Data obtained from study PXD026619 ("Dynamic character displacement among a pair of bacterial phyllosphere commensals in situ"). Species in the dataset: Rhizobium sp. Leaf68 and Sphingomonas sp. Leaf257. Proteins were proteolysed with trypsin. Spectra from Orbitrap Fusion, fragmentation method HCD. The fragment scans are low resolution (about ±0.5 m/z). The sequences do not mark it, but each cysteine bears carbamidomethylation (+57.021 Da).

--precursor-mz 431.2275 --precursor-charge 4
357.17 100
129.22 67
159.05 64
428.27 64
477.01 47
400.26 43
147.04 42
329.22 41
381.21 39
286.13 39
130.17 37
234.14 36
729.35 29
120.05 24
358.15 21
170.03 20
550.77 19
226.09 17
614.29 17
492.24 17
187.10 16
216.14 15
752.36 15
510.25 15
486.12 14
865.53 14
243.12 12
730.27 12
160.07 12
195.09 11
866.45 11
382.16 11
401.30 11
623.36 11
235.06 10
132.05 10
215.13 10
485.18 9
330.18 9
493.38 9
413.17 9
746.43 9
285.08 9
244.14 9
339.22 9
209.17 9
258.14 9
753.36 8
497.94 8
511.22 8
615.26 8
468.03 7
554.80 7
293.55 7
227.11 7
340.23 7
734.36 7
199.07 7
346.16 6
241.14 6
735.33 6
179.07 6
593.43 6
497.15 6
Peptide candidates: {"REAAWDKLELEFSK": 0.99}
Chemical formula: C78H120N20O24
Bond coverage: 12 of 13
Measured neutral mass: 1720.881 Da
Residues the ladder does not order: R1-E2
Peak assignments: 120.05 Imm-F, 129.22 a1 or y1-H2O, 147.04 y1, 159.05 Imm-W, 179.07 b3 2+, 216.14 y2-H2O, 234.14 y2, 258.14 a2, 286.13 b2, 329.22 a3, 339.22 b3-H2O, 357.17 b3, 358.15 b3 iso1, 381.21 y3, 382.16 y3 iso1, 400.26 a4, 428.27 b4, 492.24 y4-H2O, 510.25 y4, 550.77 b9 2+, 554.80 y9 2+, 614.29 b5, 615.26 b5 iso1, 623.36 y5, 729.35 b6, 730.27 b6 iso1, 734.36 y6-H2O, 752.36 y6, 753.36 y6 iso1, 865.53 y7